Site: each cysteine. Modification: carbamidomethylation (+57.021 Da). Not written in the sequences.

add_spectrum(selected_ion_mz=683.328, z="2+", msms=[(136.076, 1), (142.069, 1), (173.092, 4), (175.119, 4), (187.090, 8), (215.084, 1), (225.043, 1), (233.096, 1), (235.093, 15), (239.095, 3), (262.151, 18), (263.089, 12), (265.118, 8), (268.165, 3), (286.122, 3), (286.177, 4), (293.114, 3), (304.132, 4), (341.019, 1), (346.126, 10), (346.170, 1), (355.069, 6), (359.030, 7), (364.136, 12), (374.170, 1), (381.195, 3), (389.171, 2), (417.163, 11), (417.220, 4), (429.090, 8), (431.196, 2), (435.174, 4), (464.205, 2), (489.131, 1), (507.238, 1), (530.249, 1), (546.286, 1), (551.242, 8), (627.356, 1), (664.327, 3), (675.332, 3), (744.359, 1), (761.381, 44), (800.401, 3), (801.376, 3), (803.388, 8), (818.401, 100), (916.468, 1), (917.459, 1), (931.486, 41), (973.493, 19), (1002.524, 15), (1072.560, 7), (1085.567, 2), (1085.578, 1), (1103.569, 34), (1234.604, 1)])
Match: MMTALGPISSDSR - 0.99
PTMs: none; Molecular formula: C55H96N16O20S2; Theoretical neutral mass: 1364.6428 Da; Matched intensity: 78%; Protein match: Uncharacterized protein LOC113494126 isoform X1 (LOC113494126, A0A7E5VIJ3); Residues: 6205-6217; Stretches of unproven order: S9-D11
What each peak is: 173.092 (internal TA) | 175.119 (y1) | 215.084 (internal MT-H2O) | 233.096 (internal MT) | 235.093 (a2) | 262.151 (y2) | 263.089 (b2) | 268.165 (internal LGP) | 286.122 (internal MTA-H2O) | 286.177 (internal TAL) | 304.132 (internal MTA) | 346.126 (b3-H2O) | 364.136 (b3) | 381.195 (y7 2+) | 417.163 (b4-H2O) | 417.220 (internal MTAL) | 435.174 (b4) | 530.249 (b5-H2O) | 551.242 (y5) | 664.327 (y6) | 744.359 (y7-NH3) | 761.381 (y7) | 801.376 (y8-NH3) | 818.401 (y8) | 931.486 (y9) | 1002.524 (y10) | 1085.567 (y11-H2O) | 1103.569 (y11) | 1234.604 (y12)

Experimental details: The study covers Spodoptera frugiperda and Trichoplusia ni. Sample conditions: strain: High Five; material: cells; extract: tryptic peptides, high pH reversed-phase prefractionated; method: MaxQuant Andromeda peak list, HCD FTMS. Digestion was done with trypsin. Fragments with a clear isotope pattern were recalculated as singly charged ions.